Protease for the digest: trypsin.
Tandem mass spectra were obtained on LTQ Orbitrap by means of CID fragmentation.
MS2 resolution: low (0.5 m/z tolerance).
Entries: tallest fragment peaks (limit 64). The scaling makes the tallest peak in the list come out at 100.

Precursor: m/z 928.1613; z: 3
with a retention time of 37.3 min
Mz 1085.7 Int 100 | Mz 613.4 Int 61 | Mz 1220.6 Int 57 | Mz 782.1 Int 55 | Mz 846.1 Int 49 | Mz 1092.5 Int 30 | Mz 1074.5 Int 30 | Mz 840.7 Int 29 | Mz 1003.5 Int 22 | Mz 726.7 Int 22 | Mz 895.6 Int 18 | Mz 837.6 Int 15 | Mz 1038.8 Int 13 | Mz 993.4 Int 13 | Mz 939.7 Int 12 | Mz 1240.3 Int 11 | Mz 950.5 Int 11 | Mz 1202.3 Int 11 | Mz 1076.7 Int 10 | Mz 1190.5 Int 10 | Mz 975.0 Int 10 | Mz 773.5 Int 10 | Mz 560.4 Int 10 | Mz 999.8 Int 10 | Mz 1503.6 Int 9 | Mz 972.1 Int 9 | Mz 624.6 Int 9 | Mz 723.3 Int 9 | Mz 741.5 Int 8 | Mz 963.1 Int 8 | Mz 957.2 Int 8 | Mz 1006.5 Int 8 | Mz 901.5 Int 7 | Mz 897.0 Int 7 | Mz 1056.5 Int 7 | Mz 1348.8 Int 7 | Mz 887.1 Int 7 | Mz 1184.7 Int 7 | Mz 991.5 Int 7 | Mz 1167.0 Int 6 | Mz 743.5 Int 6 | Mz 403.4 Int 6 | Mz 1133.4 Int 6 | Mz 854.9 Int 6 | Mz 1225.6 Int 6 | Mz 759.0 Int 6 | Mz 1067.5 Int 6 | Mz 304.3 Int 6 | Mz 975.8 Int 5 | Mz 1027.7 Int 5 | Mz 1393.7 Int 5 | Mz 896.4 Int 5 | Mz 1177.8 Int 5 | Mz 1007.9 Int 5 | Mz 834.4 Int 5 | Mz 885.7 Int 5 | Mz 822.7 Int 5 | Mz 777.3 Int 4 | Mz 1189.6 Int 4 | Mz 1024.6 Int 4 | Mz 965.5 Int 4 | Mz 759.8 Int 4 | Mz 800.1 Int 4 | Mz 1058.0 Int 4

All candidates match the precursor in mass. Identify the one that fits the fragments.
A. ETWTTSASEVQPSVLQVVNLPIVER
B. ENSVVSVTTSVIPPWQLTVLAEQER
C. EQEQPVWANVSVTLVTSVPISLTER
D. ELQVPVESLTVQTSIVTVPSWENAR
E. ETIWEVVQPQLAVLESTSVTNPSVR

It's A: ETWTTSASEVQPSVLQVVNLPIVER. Per candidate, the matched b and y ions number 18 for A, 2 for B, 3 for C, 0 for D and 2 for E.

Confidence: confident, 99%
Peak labels: 304.3 = y2 | 403.4 = y3 | 613.4 = y5 | 726.7 = y6 | 743.5 = b14-H2O^2 | 777.3 = b7 | 782.1 = y14^2 | 800.1 = b15-H2O^2 | 822.7 = y7-H2O | 840.7 = y7 | 846.1 = y15^2 | 895.6 = y16^2 | 939.7 = y8 | 963.1 = b18-H2O^2 | 965.5 = a9 | 972.1 = b18^2 | 993.4 = b9 | 1003.5 = y18^2 | 1038.8 = y9 | 1074.5 = b10-H2O | 1076.7 = b20-H2O^2 | 1085.7 = b20^2 | 1092.5 = b10 | 1133.4 = y21^2 | 1167.0 = y10 | 1190.5 = b22^2 | 1220.6 = b11 | 1240.3 = b23^2 | 1503.6 = b14